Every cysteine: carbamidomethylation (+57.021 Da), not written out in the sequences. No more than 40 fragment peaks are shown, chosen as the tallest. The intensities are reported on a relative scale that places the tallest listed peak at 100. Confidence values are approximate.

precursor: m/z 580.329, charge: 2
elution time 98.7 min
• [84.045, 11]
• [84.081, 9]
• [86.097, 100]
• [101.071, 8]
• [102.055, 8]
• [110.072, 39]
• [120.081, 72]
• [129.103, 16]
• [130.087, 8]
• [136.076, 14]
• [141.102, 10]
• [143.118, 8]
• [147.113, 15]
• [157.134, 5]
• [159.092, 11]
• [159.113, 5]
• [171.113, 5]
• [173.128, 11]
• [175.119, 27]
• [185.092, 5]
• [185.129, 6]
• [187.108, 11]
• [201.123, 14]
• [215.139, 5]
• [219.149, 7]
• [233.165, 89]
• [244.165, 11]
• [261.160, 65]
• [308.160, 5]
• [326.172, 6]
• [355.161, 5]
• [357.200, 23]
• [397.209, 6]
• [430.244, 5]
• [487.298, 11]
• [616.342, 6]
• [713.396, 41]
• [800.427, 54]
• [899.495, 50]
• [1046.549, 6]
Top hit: LFVSPEQAIR
Chance of being right: 0.99
Elemental formula: C53H86N14O15 | Theoretical neutral mass: 1158.6397 Da | Protein: Serine or cysteine protease inhibitor (srp-1, G5EE40) | Residues: 96-105 | Observed mass: 1158.643 Da | Order not shown by the fragments: L1-F2, Q7-I9
Peak annotations:
- 86.097: immonium L/I
- 233.165: a2
- 120.081: immonium F
- 261.160: b2
- 800.427: y7
- 899.495: y8
- 713.396: y6
- 175.119: y1
- 357.200: y6^2
- 487.298: y4
- 187.108: internal-VS
- 84.045: immonium E-H2O
- 101.071: immonium Q
- 102.055: immonium E
- 185.129: internal-AI
- 616.342: y5
- 157.134: internal-AI-CO
- 355.161: internal-PEQ
- 159.113: internal-VS-CO
- 185.092: internal-SP

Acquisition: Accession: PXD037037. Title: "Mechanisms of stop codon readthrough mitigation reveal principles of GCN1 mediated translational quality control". The study's record names Caenorhabditis elegans and Homo sapiens. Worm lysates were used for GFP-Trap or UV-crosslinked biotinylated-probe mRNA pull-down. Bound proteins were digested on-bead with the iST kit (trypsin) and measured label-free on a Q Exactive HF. The proteins were cleaved with trypsin. Acquisition: HCD on Q Exactive HF.